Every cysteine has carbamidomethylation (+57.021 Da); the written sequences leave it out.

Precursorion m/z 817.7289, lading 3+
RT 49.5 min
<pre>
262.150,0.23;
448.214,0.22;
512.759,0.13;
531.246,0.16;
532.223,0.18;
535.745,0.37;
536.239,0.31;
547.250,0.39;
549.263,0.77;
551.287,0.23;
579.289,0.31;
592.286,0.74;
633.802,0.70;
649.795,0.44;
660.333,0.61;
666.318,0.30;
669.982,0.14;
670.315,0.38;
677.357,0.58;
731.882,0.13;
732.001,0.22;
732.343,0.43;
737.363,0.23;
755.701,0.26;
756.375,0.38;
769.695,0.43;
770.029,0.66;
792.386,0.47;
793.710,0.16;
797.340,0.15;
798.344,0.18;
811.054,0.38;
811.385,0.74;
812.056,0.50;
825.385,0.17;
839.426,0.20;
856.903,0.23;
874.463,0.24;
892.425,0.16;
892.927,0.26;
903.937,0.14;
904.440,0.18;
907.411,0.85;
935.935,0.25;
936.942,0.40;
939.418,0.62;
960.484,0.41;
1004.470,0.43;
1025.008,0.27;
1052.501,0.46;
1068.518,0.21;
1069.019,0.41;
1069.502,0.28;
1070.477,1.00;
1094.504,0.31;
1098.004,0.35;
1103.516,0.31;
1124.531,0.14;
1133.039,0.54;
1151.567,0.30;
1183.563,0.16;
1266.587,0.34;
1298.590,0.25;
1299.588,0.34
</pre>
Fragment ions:
547.250	y5
660.333	y6
874.463	y8
839.426	y15++
903.937	y16++
960.484	y17++
1025.008	y18++
1068.518	y19++
1133.039	y20++
755.701	y20+++
532.223	b5
1103.516	b20++
756.375	y7-NH3
1124.531	y20-NH3++
1094.504	b20-H2O++
812.056	precursor-NH3+++
904.440	y16++ 13C
1069.019	y19++ 13C
Peptide: SVESELETDTKKDDTILEGDAR
How sure: probable
Mods: none
Molecular formula: C100H167N27O44
Calculated mass: 2450.1660 Da
Share of listed intensity explained: 25%
Cleavages seen: 10 of 21
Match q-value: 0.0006
Order not fixed by the main ion series: S1-V2, T8-D14, T15-I16, E18-D20, A21-R22

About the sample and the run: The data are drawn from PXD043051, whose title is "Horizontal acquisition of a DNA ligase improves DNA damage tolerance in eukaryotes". The sample under study is from Adineta vaga. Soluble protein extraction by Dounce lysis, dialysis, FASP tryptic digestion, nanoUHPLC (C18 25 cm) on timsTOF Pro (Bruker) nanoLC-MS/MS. Sample conditions: material: whole animal soluble protein extract. The digesting enzyme was trypsin. The mass spectrometer used for acquisition was timsTOF Pro.